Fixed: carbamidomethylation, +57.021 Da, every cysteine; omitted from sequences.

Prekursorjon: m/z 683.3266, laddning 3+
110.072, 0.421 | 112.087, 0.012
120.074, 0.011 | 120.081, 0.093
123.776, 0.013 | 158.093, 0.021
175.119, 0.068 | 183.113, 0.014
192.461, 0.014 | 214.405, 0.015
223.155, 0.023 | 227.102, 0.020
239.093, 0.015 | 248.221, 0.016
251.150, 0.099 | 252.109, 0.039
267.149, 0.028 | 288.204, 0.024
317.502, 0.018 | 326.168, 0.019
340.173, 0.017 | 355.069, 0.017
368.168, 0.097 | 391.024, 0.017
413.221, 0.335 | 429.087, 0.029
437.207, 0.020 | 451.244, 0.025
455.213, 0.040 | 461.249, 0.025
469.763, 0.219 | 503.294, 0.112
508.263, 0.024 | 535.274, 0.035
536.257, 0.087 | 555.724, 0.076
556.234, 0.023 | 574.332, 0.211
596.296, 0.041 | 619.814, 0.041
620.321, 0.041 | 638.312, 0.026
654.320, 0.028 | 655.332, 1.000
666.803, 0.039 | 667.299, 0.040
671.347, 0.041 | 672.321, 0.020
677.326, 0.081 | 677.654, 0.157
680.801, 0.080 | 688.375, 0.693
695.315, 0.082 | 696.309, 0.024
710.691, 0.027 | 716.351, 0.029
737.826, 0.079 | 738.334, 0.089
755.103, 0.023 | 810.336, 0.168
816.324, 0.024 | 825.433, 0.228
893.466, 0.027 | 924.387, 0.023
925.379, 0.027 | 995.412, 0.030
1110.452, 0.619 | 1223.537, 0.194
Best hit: FFREDDGGADLHNATNLR
ID confidence: near certain, 99%
Mass error: +3.5 ppm | Backbone bonds with an ion: 11 of 17 | Protein match: Uncharacterized protein KIAA0930 (KIAA0930, Q6ICG6) | Location: 331-348 | Protein's organism: Homo sapiens | Measured neutral mass: 2046.958 Da
Fragment annotation:
y1	175.12
y2	288.20
y4	503.29
y5	574.33
y6	688.38
y7	825.43
y7 2+	413.22
y8 2+	469.76
y12 2+	619.81
y13 2+	677.33
b3	451.24
b5	695.32
b6	810.34
b8	924.39
b10	1110.45
b10 2+	555.72
b11	1223.54
b12 2+	680.80
b13 2+	737.83
y1-NH3	158.09
y6-NH3	671.35
y8-NH3 2+	461.25
a2	267.15
precursor-NH3 3+	677.65
internal-LH-CO	223.16
internal-LH	251.15
internal-HN	252.11
imm H	110.07
imm R-NH3	112.09
imm F	120.08
y12 2+ isotope	620.32
b13 2+ isotope	738.33

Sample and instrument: The sample was obtained from Homo sapiens. The spectra were recorded with HCD fragmentation.